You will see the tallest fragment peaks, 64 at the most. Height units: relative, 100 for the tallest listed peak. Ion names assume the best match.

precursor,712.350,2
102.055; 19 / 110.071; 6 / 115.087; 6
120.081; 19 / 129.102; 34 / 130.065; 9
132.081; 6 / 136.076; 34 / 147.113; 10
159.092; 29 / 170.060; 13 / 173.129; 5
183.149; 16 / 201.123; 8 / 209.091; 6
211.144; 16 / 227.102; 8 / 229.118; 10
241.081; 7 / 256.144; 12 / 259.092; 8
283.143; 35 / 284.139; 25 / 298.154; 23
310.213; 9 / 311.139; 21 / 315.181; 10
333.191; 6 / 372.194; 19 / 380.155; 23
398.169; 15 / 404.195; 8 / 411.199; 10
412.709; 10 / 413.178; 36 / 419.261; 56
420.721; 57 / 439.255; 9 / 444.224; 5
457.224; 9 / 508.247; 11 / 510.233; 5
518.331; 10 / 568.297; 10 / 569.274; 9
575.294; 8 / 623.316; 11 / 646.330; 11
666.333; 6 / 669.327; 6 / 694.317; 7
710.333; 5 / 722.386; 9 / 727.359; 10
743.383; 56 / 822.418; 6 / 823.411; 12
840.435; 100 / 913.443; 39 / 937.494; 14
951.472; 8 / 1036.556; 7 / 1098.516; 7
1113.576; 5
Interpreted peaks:
147.113: y1
419.261: y4
518.331: y5
669.327: y6
913.443: y8
457.224: y8++
311.139: b2
398.169: b3
129.102: y1-H2O
380.155: b3-H2O
283.143: a2
120.081: imm. F
136.076: imm. Y
Interpretation: YFSLPFC(triox)VGSKK (prob. 0.90)
Formula: C66H98N14O19S | Monoisotopic mass: 1422.6853 Da | Share of listed intensity explained: 30% | Cleavages seen: 7 of 11 | From protein: Transmembrane 9 superfamily member 3 (Tm9sf3, Q9ET30) | Protein positions: 58-69 | Organism: Mus musculus

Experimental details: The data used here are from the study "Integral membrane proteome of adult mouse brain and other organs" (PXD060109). The sample was prepared from Mus musculus. Recorded for this sample: genotype: wild type; material: kidney; extract: integral membrane fraction (carbonate-extracted); time: adult. Protein cleavage by trypsin.